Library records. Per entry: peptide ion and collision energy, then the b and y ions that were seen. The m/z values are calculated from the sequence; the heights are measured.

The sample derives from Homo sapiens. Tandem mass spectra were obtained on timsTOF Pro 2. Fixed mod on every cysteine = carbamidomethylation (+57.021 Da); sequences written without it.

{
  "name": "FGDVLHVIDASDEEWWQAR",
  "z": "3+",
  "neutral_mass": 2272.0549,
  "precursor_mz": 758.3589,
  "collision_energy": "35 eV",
  "masses": [373.690,374.215,498.761,532.277,534.280,560.246,560.294,577.796,635.309,669.336,699.830,746.373,764.352,768.404,857.391,875.416,881.488,927.942,950.431,996.515,1004.458,1067.552,1119.485,1154.584,1206.517,1269.611,1277.555,1392.582,1505.666,1527.696],
  "heights": [98.7,54.0,65.8,71.7,100.0,27.0,48.7,73.7,57.9,31.6,59.2,58.5,75.0,17.1,44.7,34.2,16.4,36.8,54.6,46.7,33.5,16.4,11.8,14.5,37.5,13.2,21.7,31.6,42.8,22.4],
  "ann": ["y(5)++","y(3)+","b(9)++","b(5)+","b(10)++","y(8)++","y(4)+","b(11)++","b(12)++","b(6)+","b(13)++","y(5)+","b(14)++","b(7)+","b(15)++","y(6)+","b(8)+","y(15)++","b(16)++","b(9)+","y(7)+","b(10)+","y(8)+","b(11)+","y(9)+","b(12)+","y(10)+","y(11)+","y(12)+","b(14)+"]
}

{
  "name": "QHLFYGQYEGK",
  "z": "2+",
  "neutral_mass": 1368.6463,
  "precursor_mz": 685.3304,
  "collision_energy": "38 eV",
  "masses": [266.125,333.177,379.209,496.240,526.277,681.320,689.341,746.362,844.384,874.421,991.452,1104.536,1166.526,1223.548,1241.595],
  "heights": [97.3,94.6,71.2,61.3,56.7,100.0,65.8,91.9,66.7,47.8,97.3,65.8,57.7,56.7,37.8],
  "ann": ["b(2)+","y(3)+","b(3)+","y(4)+","b(4)+","y(6)+","b(5)+","b(6)+","y(7)+","b(7)+","y(8)+","y(9)+","b(9)+","b(10)+","y(10)+"]
}

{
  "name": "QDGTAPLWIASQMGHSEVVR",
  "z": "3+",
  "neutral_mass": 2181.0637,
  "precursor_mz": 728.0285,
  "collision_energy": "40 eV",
  "masses": [244.093,402.162,457.729,565.275,589.330,600.793,657.335,726.389,750.375,783.411,806.917,855.443,869.415,890.962,914.451,969.996,1042.510,1129.542,1200.579,1268.627,1313.663,1499.742],
  "heights": [45.5,80.0,78.2,67.3,50.0,90.9,78.2,35.4,84.5,8.2,89.1,71.8,44.6,100.0,45.5,90.9,48.2,67.3,36.4,8.2,50.0,41.8],
  "ann": ["b(2)+","b(4)+","y(8)++","y(10)++","y(5)+","y(11)++","y(12)++","y(6)+","y(13)++","y(7)+","y(14)++","y(15)++","b(8)+","y(16)++","y(8)+","y(18)++","y(9)+","y(10)+","y(11)+","b(12)+","y(12)+","y(13)+"]
}

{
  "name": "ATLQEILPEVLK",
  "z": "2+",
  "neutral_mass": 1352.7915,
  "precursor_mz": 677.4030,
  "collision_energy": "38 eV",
  "masses": [359.265,414.235,543.277,585.361,656.361,698.445,811.529,940.571,1068.630,1181.714],
  "heights": [61.7,87.5,89.1,46.1,68.0,100.0,50.0,75.0,85.9,29.7],
  "ann": ["y(3)+","b(4)+","b(5)+","y(5)+","b(6)+","y(6)+","y(7)+","y(8)+","y(9)+","y(10)+"]
}

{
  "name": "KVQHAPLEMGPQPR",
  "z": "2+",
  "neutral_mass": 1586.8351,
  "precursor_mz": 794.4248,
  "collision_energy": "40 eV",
  "masses": [272.172,356.229,564.325,685.345,774.462,1024.524,1034.545,1091.567,1095.562,1188.619,1232.620,1360.679],
  "heights": [57.1,51.2,100.0,92.9,57.1,65.5,61.9,63.1,54.8,82.1,35.7,34.5],
  "ann": ["y(2)+","b(3)+","b(5)+","y(6)+","b(7)+","y(9)+","b(9)+","b(10)+","y(10)+","b(11)+","y(11)+","y(12)+"]
}

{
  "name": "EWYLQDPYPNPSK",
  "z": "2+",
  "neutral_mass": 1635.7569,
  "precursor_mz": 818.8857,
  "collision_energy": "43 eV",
  "masses": [316.129,331.198,445.241,479.193,542.293,592.277,705.357,720.335,802.409,835.362,917.436,932.415,1045.495,1095.478,1158.579,1192.531,1321.642],
  "heights": [100.0,21.6,41.5,34.5,55.0,29.8,22.8,48.5,52.6,35.1,47.4,61.4,33.9,5.3,5.3,14.0,5.3],
  "ann": ["b(2)+","y(3)+","y(4)+","b(3)+","y(5)+","b(4)+","y(6)+","b(5)+","y(7)+","b(6)+","y(8)+","b(7)+","y(9)+","b(8)+","y(10)+","b(9)+","y(11)+"]
}

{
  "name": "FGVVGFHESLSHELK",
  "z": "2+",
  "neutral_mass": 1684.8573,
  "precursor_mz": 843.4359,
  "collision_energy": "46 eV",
  "masses": [304.166,389.239,403.234,526.298,607.324,613.330,744.383,813.446,873.425,942.489,960.457,1073.542,1079.548,1160.573,1226.616,1283.638,1382.706,1426.675],
  "heights": [81.5,61.5,77.7,52.3,66.2,100.0,42.3,68.5,64.6,44.6,24.6,26.9,64.6,60.8,15.4,37.7,24.6,65.4],
  "ann": ["b(3)+","y(3)+","b(4)+","y(4)+","b(6)+","y(5)+","b(7)+","y(7)+","b(8)+","y(8)+","b(9)+","b(10)+","y(9)+","b(11)+","y(10)+","y(11)+","y(12)+","b(13)+"]
}

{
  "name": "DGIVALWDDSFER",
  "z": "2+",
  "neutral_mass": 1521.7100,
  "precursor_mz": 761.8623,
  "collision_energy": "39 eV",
  "masses": [286.140,304.162,385.208,451.230,456.245,538.262,569.329,653.289,755.409,768.316,954.395,1067.479,1138.516,1237.585],
  "heights": [38.5,21.1,23.3,26.2,23.3,26.5,24.7,28.0,18.2,31.6,100.0,23.3,36.7,26.9],
  "ann": ["b(3)+","y(2)+","b(4)+","y(3)+","b(5)+","y(4)+","b(6)+","y(5)+","b(7)+","y(6)+","y(7)+","y(8)+","y(9)+","y(10)+"]
}